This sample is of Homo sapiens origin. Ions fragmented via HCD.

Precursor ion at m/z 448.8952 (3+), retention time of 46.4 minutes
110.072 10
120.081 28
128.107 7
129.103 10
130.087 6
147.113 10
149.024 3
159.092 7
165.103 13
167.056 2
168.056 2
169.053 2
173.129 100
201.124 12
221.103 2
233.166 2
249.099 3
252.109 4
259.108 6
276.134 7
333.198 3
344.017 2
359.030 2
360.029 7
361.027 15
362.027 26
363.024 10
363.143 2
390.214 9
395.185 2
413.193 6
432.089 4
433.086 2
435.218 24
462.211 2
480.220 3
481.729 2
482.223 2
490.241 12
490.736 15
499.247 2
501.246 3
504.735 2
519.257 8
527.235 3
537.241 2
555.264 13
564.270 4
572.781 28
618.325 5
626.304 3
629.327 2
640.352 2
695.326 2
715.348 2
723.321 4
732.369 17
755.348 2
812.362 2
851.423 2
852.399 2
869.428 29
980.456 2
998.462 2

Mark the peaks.
110.07 imm H, 120.08 imm F, 129.10 y1-H2O, 130.09 y1-NH3, 147.11 y1, 159.09 imm W, 173.13 a2, 201.12 b2, 252.11 internal-HN, 276.13 internal-FQ, 390.21 y3, 413.19 internal-FQH, 435.22 y7++, 480.22 internal-HNVE, 490.24 y8-H2O++, 490.74 y8-NH3++, 499.25 y8++, 501.25 y4-H2O, 519.26 y4, 527.24 internal-FQHN, 564.27 y9-NH3++, 572.78 y9++, 618.33 y5, 629.33 y10++, 715.35 y6-NH3, 732.37 y6, 851.42 y7-H2O, 852.40 y7-NH3, 869.43 y7, 980.46 y8-NH3

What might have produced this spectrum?
SIFQHNVEGWK [99%]

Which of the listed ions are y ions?
y1, y3, y4, y5, y6, y7, y8, y9 and y10.